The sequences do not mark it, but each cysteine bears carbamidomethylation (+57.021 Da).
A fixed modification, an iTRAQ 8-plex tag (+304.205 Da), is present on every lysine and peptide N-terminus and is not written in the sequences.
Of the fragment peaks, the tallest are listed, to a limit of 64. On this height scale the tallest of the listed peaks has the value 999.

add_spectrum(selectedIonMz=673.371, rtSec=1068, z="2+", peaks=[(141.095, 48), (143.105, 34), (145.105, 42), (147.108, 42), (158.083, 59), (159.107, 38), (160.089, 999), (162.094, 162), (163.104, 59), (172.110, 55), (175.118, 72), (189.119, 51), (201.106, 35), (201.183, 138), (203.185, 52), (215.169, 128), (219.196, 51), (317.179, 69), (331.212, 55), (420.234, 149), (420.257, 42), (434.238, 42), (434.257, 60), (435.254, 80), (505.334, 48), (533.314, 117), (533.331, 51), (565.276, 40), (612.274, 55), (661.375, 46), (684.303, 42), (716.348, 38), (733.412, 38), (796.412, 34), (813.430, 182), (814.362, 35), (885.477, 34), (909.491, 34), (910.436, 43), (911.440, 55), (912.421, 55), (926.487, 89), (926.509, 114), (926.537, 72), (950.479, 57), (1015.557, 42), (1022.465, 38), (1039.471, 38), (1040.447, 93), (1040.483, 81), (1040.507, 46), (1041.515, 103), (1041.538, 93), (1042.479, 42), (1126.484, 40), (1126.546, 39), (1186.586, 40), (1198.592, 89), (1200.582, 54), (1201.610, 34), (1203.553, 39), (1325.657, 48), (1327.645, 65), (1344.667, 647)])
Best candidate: DLPGQAEVGR
Match confidence: 90%
Next best: n/a
Formula: C50[13C]7H96N17[15N]O19 | Matched intensity: 14% | Backbone bonds with an ion: 4 of 9 | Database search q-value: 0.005 | Source protein: 182 kDa tankyrase-1-binding protein (Tnks1bp1, P58871) | Residues: 1230-1239 | Species: Mus musculus
Peak identities: 175.118 is y1, 331.212 is y3, 420.234 is b1, 505.334 is a2, 533.331 is b2, 796.412 is y8-NH3, 813.430 is y8, 909.491 is y9-NH3, 926.509 is y9, 1015.557 is b7

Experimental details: The sample was sourced from Mus musculus. Conditions of this sample: material: cultured fibroblast cells; time: 24 h treatment; medium: DMEM with 10% fetal bovine serum; mixed in run: normal NIH-3T3 and Ras-transformed NIH-3T3 cells treated with vehicle (DMSO), geldanamycin, PU-H71 or pochoxime A. The proteins were cleaved with trypsin. Recorded on TripleTOF 5600.